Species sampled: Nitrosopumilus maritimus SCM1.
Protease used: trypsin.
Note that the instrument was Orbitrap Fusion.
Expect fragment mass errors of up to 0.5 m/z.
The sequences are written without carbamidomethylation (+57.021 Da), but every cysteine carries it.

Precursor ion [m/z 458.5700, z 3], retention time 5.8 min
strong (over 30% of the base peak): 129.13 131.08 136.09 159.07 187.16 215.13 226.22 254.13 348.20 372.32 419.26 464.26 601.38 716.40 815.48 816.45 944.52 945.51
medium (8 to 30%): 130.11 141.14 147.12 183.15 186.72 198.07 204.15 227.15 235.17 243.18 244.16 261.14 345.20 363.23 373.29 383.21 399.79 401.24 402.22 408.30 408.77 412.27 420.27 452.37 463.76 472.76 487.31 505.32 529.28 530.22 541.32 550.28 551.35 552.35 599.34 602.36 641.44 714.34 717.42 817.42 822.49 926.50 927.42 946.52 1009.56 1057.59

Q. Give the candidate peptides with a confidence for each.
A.
  GTGTIEVDNDPKK (confident)

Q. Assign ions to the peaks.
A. 129.13 y1-H2O; 131.08 a2; 141.14 b2-H2O; 147.12 y1; 159.07 b2; 186.72 y3++; 198.07 b3-H2O; 372.32 y3; 373.29 y3 M+1; 408.30 y7++; 412.27 b5-H2O; 472.76 y8++; 487.31 y4; 529.28 y9++; 541.32 b6-H2O or b11-H2O++; 550.28 b11++; 601.38 y5; 602.36 y5 M+1; 716.40 y6; 717.42 y6 M+1; 815.48 y7; 816.45 y7 M+1; 926.50 y8-H2O; 927.42 y8-H2O M+1; 944.52 y8; 945.51 y8 M+1; 1057.59 y9

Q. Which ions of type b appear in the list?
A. b2 and b11.